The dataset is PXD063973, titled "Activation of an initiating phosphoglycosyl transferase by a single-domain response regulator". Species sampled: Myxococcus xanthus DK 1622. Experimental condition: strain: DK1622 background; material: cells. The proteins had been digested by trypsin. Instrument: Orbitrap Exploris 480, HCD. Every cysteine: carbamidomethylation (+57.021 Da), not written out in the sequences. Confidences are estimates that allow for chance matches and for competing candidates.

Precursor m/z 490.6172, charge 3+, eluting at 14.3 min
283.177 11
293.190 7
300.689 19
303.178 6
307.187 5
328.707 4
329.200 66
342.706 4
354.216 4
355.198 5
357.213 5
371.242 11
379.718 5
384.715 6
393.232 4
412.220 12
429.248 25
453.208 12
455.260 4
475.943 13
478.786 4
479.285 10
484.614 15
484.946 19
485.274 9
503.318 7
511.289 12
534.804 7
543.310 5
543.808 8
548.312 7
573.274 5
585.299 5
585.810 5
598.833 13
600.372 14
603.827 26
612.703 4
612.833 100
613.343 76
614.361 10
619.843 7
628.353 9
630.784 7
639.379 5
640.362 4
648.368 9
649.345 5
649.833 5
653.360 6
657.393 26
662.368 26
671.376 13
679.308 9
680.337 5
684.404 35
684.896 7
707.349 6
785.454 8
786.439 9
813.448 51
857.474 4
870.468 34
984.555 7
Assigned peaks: 612.833 -> b11²⁺, 329.200 -> y6²⁺, 813.448 -> b7, 684.404 -> b6, 870.468 -> b8, 603.827 -> b11-H2O²⁺, 662.368 -> b12²⁺, 657.393 -> y6, 300.689 -> y5²⁺, 484.946 -> precursor-H2O³⁺ iso1, 484.614 -> precursor-H2O³⁺, 600.372 -> y5, 412.220 -> internal-EGPK, 283.177 -> internal-GPK, 371.242 -> b3, 786.439 -> y7, 628.353 -> y11²⁺, 785.454 -> a7, 548.312 -> b10²⁺, 503.318 -> y4, 619.843 -> y11-NH3²⁺, 684.896 -> y12²⁺, 384.715 -> y7-H2O²⁺, 653.360 -> b12-H2O²⁺, 639.379 -> y6-H2O, 357.213 -> y3-H2O, 355.198 -> internal-PKE, 307.187 -> b5²⁺, 342.706 -> b6²⁺, 640.362 -> y6-NH3, 857.474 -> y8, 354.216 -> b3-NH3
Proposed peptides: {"TLRIEAEGPKEVK": 0.99}
Chemical formula: C64H112N18O21
Monoisotopic mass: 1468.8249 Da
Error: +3.3 ppm
Backbone bonds with an ion: 11 of 12
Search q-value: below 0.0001
Organism: Myxococcus xanthus
Measured neutral mass: 1468.830 Da